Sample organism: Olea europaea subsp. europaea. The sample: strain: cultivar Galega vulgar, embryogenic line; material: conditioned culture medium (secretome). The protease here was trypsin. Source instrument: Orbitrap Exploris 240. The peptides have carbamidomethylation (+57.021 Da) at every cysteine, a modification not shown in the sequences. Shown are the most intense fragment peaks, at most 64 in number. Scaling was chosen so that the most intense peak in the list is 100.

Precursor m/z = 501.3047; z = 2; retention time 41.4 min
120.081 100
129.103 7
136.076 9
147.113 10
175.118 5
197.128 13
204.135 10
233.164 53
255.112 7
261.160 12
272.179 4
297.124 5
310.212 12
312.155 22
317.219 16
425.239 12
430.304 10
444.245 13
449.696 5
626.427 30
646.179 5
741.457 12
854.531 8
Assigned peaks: imm. F at 120.081; a2 at 233.164; y6 at 626.427; internal DPV at 312.155; y3 at 317.219; internal PV at 197.128; internal LDPV at 425.239; b2 at 261.160; y7 at 741.457; internal PVI at 310.212; y4 at 430.304; y1 at 147.113; y2 at 204.135; y8 at 854.531; y1-H2O at 129.103
Candidate: FLDPVILGK (confident, 99%)
PTMs: none
Monoisotopic mass: 1000.5957 Da
Precursor error: -0.9 ppm
Cleavages seen: 7 of 8
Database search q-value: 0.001
Measured neutral mass: 1000.595 Da
Order not shown by the fragments: P4-V5